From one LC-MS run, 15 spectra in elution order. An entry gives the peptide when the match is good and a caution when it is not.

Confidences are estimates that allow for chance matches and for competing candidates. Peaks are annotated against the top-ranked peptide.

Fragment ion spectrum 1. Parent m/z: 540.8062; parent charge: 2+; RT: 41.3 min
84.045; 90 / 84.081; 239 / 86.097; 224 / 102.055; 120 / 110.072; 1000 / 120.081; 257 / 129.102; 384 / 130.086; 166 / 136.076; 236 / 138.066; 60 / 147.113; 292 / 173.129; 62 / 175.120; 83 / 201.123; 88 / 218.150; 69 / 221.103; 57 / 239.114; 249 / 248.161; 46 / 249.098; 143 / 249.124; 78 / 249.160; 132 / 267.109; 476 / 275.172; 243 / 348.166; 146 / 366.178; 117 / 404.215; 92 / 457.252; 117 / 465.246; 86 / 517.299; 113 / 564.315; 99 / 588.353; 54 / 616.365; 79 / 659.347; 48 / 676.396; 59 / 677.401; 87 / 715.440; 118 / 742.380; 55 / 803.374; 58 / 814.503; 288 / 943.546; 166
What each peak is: 147.113 [y(1)], 404.215 [y(3)], 517.299 [y(4)], 616.365 [y(5)], 465.246 [b(4)], 564.315 [b(5)], 677.401 [b(6)], 129.102 [y(1)-H2O], 130.086 [y(1)-NH3], 84.045 [imm. E-H2O], 84.081 [imm. K-NH3], 86.097 [imm. L/I], 102.055 [imm. E]
Best hit: (+26.02)-LPNNVLQEK, 0.90
Intensity explained: 31%
Measured neutral mass: 1079.598 Da

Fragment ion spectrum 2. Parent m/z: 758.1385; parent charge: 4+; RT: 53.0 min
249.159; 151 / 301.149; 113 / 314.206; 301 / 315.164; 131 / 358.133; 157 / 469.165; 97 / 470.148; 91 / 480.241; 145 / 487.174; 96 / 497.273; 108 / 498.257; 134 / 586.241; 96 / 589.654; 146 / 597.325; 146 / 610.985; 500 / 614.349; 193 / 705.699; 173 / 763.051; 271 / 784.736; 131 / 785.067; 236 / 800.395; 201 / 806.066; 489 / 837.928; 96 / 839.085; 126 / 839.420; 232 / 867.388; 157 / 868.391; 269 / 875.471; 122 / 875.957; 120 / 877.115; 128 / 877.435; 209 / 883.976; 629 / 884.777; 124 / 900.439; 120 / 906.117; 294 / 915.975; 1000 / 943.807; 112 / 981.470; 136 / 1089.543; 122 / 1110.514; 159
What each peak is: 915.975 [y(15)²⁺], 610.985 [y(15)³⁺], 705.699 [y(18)³⁺], 763.051 [y(20)³⁺], 806.066 [y(21)³⁺], 839.085 [y(22)³⁺], 906.117 [y(24)³⁺], 943.807 [y(25)³⁺], 314.206 [b(3)], 614.349 [b(6)], 497.273 [b(5)-H2O], 498.257 [b(5)-NH3], 597.325 [b(6)-NH3], 301.149 [SNV internal], 315.164 [LSN internal], 358.133 [GDNA internal], 839.420 [y(22)³⁺ M+1]
Best hit: SLLSNVEGDNAVPMQH(+57.02)NNRPTQPLKGR, 0.15; or SLLSNVEGDNAVPMQHNNRPTQPLK(+57.02)GR, 0.15
Too few site-determining ions to place the modification firmly.
Measured neutral mass: 3028.525 Da

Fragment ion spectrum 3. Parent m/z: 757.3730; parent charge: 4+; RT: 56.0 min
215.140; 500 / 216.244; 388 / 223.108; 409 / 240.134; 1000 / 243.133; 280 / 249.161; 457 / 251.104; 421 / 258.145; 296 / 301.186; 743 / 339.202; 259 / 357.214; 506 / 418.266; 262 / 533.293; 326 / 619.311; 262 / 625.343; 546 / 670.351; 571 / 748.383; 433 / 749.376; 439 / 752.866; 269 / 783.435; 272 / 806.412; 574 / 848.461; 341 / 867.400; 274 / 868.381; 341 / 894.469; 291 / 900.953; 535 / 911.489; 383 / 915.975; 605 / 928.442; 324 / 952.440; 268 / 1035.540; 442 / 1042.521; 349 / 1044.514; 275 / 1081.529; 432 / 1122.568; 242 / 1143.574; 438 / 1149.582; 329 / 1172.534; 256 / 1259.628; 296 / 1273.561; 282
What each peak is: 418.266 [y(4)], 533.293 [y(5)], 670.351 [y(6)], 783.435 [y(7)], 911.489 [y(8)], 806.412 [y(14)²⁺], 258.145 [b(2)], 357.214 [b(3)], 894.469 [y(8)-NH3], 749.376 [y(13)-NH3²⁺], 240.134 [b(2)-H2O], 339.202 [b(3)-H2O], 752.866 [precursor-NH3⁴⁺]
Best hit: EKVAQLEAQC(+57.02)QEPC(+57.02)KDTVQIHDITGK via the M+1 peak, 0.80
Measured neutral mass: 3025.463 Da (M+1 peak)

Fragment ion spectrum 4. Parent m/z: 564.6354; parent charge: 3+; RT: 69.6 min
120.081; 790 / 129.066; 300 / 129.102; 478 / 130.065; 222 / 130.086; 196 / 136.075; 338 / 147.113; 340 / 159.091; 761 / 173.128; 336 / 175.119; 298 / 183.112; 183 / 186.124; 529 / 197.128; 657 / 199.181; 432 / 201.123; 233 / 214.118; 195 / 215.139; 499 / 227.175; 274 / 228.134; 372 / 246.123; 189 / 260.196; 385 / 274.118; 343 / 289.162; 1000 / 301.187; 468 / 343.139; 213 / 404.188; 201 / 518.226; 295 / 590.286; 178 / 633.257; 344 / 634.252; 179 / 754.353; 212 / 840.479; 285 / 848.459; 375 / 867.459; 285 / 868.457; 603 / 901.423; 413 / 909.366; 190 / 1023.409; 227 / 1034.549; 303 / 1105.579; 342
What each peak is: 147.113 [y(1)], 301.187 [y(3)], 848.459 [y(7)], 1034.549 [y(8)], 1105.579 [y(9)], 201.123 [b(2)], 129.102 [y(1)-H2O], 130.086 [y(1)-NH3], 186.124 [y(2)-H2O], 183.112 [b(2)-H2O], 173.128 [a(2)], 136.075 [imm. Y], 159.091 [imm. W]
Best hit: ISSWLAWYQQKPGK, 0.90
Intensity explained: 34%
Measured neutral mass: 1690.884 Da

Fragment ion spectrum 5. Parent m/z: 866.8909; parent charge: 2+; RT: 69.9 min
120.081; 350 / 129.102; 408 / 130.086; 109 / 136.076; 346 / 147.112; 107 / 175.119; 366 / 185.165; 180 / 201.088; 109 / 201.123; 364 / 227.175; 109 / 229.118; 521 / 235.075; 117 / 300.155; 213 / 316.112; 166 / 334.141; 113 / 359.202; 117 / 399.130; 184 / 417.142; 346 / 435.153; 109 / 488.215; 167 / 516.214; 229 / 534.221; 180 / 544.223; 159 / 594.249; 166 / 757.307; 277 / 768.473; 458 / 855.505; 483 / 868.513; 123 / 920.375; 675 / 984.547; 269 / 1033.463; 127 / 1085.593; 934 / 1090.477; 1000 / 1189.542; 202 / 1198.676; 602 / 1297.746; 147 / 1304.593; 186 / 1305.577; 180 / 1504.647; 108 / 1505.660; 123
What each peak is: none made
Best hit: no confident match
Measured neutral mass: 1731.767 Da

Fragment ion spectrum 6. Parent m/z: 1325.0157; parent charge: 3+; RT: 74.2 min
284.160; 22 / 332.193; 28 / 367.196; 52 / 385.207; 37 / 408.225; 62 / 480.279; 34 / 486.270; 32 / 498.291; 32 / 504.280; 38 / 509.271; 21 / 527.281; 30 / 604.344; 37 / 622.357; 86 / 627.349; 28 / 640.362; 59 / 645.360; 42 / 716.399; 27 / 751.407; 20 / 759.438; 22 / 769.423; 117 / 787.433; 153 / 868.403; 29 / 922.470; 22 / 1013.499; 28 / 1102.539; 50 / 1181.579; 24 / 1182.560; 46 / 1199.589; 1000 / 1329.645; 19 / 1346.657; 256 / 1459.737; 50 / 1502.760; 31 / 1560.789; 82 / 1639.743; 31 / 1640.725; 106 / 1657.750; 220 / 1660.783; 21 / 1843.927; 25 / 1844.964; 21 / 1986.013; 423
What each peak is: 604.344 [y(5)], 1502.760 [y(12)], 332.193 [b(3)], 1199.589 [b(21)²⁺], 1013.499 [y(17)-H2O²⁺]
Best hit: FLAGLSTDGFWDIQTFKVIEEAVYFHQHSILAC(+57.02)K via the M+2 peak, 0.20; or SGRYHFVPGTTAVLTQTVKPLTLELVEETVQAMEVE, 0.10
More than one peptide fits the precursor and some of the fragments.
Measured neutral mass: 3972.025 Da (M+2 peak)

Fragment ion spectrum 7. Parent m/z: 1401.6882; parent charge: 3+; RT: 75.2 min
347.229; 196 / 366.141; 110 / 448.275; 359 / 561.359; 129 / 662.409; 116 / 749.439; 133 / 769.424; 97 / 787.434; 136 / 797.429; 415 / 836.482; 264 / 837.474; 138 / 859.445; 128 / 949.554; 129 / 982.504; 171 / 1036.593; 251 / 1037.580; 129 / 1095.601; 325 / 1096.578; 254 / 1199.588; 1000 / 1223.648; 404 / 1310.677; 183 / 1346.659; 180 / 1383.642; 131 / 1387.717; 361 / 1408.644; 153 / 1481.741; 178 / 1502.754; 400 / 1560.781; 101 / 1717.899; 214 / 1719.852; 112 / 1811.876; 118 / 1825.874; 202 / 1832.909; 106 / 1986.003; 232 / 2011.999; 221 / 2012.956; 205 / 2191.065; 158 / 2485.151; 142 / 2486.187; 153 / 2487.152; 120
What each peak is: 347.229 [y(3)], 448.275 [y(4)], 561.359 [y(5)], 662.409 [y(6)], 749.439 [y(7)], 836.482 [y(8)], 949.554 [y(9)], 1036.593 [y(10)], 1387.717 [y(13)], 1502.754 [y(14)], 1717.899 [y(16)], 859.445 [y(16)²⁺], 1832.909 [y(17)], 2191.065 [y(20)], 2486.187 [b(22)], 1408.644 [b(25)²⁺]
Best hit: VQWK(+42.05)VDNALQSGNSQESVTEQDSKDSTYSLSSTLTLSK, 0.30
Measured neutral mass: 4202.043 Da

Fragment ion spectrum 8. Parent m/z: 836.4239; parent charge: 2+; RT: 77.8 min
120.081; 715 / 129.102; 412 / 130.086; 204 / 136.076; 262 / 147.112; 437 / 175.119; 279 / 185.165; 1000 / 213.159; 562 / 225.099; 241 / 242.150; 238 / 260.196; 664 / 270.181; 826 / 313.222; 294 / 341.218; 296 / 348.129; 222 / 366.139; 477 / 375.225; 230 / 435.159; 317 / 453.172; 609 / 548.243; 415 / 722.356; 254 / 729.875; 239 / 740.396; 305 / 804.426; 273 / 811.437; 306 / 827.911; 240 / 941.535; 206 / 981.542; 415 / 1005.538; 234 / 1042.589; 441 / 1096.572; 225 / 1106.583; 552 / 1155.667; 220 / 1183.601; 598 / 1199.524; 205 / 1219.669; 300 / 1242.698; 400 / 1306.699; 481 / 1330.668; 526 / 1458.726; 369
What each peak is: 175.119 [y(1)], 1005.538 [y(8)], 1106.583 [y(9)], 1219.669 [y(10)], 1306.699 [y(11)], 366.139 [b(3)], 453.172 [b(4)], 941.535 [y(8)-CH4SO], 1042.589 [y(9)-CH4SO], 1155.667 [y(10)-CH4SO], 1242.698 [y(11)-CH4SO], 348.129 [b(3)-H2O], 435.159 [b(4)-H2O], 548.243 [b(5)-H2O], 804.426 [precursor-CH4SO²⁺], 827.911 [precursor-NH3²⁺]
Best hit: (+26.02)-DSHSLTTNIM(+15.99)EILR, 0.35
Measured neutral mass: 1670.833 Da

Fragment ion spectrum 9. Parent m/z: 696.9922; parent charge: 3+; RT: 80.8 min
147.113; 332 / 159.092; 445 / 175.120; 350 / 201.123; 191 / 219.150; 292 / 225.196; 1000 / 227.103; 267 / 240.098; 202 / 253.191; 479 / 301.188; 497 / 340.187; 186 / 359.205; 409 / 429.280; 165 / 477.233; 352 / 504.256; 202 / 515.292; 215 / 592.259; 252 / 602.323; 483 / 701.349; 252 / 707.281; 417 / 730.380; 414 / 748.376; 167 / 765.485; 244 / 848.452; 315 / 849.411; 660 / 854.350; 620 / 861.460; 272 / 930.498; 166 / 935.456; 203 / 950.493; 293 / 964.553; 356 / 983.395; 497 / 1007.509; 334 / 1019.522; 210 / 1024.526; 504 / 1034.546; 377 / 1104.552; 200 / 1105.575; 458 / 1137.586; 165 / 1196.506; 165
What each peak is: 147.113 [y(1)], 477.233 [y(4)], 592.259 [y(5)], 707.281 [y(6)], 854.350 [y(7)], 983.395 [y(8)], 1196.506 [y(10)], 253.191 [b(2)], 1007.509 [b(9)], 504.256 [b(9)²⁺], 225.196 [a(2)]
Best hit: (+26.02)-ILNNGHAFNVEFDDSQDK, 0.80
Measured neutral mass: 2087.955 Da

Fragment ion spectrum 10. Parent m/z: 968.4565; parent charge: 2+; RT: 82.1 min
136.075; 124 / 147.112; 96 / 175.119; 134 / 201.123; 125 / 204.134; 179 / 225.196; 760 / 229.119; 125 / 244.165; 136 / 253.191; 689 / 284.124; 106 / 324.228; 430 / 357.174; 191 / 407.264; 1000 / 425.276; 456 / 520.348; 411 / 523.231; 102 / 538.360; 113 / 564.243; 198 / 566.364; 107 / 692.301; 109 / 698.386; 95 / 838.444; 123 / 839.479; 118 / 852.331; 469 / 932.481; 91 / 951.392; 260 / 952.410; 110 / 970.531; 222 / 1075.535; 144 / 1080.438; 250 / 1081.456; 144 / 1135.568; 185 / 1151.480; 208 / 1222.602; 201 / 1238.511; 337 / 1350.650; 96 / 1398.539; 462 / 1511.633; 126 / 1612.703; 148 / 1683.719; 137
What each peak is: 147.112 [y(1)], 204.134 [y(2)], 564.243 [y(5)], 692.301 [y(6)], 852.331 [y(7)], 951.392 [y(8)], 1080.438 [y(9)], 1151.480 [y(10)], 1238.511 [y(11)], 1398.539 [y(12)], 1511.633 [y(13)], 1683.719 [y(15)], 253.191 [b(2)], 324.228 [b(3)], 425.276 [b(4)], 538.360 [b(5)], 698.386 [b(6)], 407.264 [b(4)-H2O], 520.348 [b(5)-H2O], 838.444 [b(8)-H2O], 225.196 [a(2)], 201.123 [EV-CO internal], 229.119 [EV internal]
Best hit: (+26.02)-LLATLC(+57.02)SAEVC(+57.02)QC(+57.02)AEGK, 0.90
Intensity explained: 75%
Measured neutral mass: 1934.898 Da

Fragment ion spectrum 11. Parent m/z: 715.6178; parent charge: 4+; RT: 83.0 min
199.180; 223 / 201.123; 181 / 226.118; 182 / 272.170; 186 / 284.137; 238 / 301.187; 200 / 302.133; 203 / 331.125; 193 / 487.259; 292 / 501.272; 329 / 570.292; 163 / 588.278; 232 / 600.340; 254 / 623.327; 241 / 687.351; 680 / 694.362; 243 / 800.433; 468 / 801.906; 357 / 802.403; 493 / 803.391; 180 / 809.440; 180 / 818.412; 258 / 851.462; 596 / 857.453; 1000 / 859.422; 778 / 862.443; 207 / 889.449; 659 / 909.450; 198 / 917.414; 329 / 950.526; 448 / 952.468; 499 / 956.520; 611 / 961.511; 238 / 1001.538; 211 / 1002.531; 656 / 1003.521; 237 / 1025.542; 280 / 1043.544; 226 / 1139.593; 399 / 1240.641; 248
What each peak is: 272.170 [y(2)], 487.259 [y(4)], 600.340 [y(5)], 818.412 [y(6)], 889.449 [y(7)], 1002.531 [y(8)], 1139.593 [y(9)], 570.292 [y(9)²⁺], 1240.641 [y(10)], 694.362 [y(11)²⁺], 801.906 [y(13)²⁺], 859.422 [y(14)²⁺], 952.468 [y(16)²⁺], 588.278 [b(5)], 687.351 [b(6)], 800.433 [b(7)], 857.453 [b(8)], 956.520 [b(9)], 1043.544 [b(10)], 1025.542 [b(10)-H2O], 302.133 [SVD internal], 331.125 [DSQ internal], 802.403 [y(13)²⁺ M+1]
Best hit: KLGC(+57.02)EVLGVSVDSQFTHLAW(+31.99)INTPR, 0.90
Intensity explained: 68%
Measured neutral mass: 2858.442 Da

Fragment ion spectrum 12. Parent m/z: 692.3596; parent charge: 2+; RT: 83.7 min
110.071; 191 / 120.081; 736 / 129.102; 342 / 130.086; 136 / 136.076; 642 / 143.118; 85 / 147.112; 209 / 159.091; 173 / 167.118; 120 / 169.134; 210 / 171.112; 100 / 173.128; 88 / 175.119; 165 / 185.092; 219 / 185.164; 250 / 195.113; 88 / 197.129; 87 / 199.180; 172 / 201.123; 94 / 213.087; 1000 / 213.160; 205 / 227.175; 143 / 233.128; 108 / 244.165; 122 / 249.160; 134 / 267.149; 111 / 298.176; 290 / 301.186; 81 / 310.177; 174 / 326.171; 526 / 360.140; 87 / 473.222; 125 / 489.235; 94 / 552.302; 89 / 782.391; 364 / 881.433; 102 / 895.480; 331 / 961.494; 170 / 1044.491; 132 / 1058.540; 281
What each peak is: 147.112 [y(1)], 310.177 [y(2)], 552.302 [y(4)], 782.391 [y(6)], 895.480 [y(7)], 1058.540 [y(8)], 213.087 [b(2)], 326.171 [b(3)], 489.235 [b(4)], 129.102 [y(1)-H2O], 130.086 [y(1)-NH3], 185.092 [a(2)], 298.176 [a(3)], 143.118 [GL-CO internal], 171.112 [GL internal], 360.140 [TEE internal], 473.222 [ITEE internal], 136.076 [imm. Y]
Best hit: (+26.02)-EGLYITEEIYK, 0.90
Intensity explained: 58%
Measured neutral mass: 1382.705 Da

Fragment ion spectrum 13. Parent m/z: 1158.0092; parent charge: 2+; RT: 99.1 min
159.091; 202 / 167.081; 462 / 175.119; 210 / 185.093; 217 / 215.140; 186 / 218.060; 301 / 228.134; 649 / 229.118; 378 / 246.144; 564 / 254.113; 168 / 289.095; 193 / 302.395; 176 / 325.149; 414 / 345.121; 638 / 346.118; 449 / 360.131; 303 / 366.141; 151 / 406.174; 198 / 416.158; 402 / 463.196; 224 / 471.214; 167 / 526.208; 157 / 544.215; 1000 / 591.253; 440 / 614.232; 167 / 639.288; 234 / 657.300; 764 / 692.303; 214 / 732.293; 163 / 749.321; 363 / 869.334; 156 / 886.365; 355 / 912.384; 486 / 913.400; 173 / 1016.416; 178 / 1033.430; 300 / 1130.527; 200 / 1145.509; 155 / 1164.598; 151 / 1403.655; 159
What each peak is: 246.144 [y(2)], 406.174 [y(3)], 463.196 [y(4)], 591.253 [y(5)], 692.303 [y(6)], 749.321 [y(7)], 912.384 [y(8)], 185.093 [b(2)], 345.121 [b(3)], 416.158 [b(4)], 544.215 [b(5)], 657.300 [b(6)], 886.365 [b(8)], 1033.430 [b(9)], 228.134 [y(2)-H2O], 229.118 [y(2)-NH3], 732.293 [y(7)-NH3], 167.081 [b(2)-H2O], 526.208 [b(5)-H2O], 639.288 [b(6)-H2O], 869.334 [b(8)-NH3], 1016.416 [b(9)-NH3], 218.060 [GC(+57.02) internal], 289.095 [C(+57.02)Q internal], 346.118 [QGC(+57.02) internal], 360.131 [C(+57.02)AQ internal], 471.214 [QLND internal]
Best hit: (+42.01)-AAC(+57.02)AQLNDFLQEYGTQGC(+57.02)QV, 0.85
Intensity explained: 80%
Measured neutral mass: 2314.004 Da

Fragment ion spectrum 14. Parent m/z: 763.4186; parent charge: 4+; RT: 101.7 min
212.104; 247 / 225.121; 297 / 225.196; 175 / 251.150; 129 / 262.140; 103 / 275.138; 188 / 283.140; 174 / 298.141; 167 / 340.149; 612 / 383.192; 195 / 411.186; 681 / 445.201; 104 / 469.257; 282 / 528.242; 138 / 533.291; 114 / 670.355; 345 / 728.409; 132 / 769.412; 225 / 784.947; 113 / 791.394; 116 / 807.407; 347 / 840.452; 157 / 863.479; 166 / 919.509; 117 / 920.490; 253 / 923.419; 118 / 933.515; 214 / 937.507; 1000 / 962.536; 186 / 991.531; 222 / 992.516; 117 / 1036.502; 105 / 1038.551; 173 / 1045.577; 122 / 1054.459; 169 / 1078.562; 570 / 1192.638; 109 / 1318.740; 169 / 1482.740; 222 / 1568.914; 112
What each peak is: none made
Best hit: unidentified
Measured neutral mass: 3049.645 Da

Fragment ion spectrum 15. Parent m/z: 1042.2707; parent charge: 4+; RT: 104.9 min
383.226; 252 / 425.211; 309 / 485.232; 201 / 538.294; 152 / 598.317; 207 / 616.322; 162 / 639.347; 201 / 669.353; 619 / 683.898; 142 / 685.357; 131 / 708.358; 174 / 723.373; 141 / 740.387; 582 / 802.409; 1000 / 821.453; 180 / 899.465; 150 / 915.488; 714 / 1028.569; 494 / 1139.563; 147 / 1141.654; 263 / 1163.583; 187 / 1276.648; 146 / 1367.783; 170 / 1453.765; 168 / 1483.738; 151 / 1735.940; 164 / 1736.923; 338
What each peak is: 425.211 [y(3)], 538.294 [y(4)], 639.347 [y(5)], 802.409 [y(6)], 915.488 [y(7)], 1028.569 [y(8)], 1141.654 [y(9)], 683.898 [y(11)²⁺], 1735.940 [y(15)], 616.322 [b(6)], 1276.648 [y(21)-NH3²⁺], 485.232 [b(5)-H2O], 598.317 [b(6)-H2O]
Best hit: SSQSLLDSDDGNTYLDWYLQKPGQSPQLLIYTLSYR via the M+1 peak, 0.85
Intensity explained: 55%
Measured neutral mass: 4165.054 Da (M+1 peak)

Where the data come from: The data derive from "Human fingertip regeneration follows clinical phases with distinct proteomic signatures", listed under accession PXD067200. Sample origin: Homo sapiens. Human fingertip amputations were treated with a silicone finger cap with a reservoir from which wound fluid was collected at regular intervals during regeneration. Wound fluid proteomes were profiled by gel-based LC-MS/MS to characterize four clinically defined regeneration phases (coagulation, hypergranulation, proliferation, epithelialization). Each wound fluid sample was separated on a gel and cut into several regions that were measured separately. Experimental condition: material: wound fluid; clinical group: fingertip amputation wound; treatment: silicone finger cap. Proteins were cut into peptides with trypsin. Instrument | Q Exactive HF.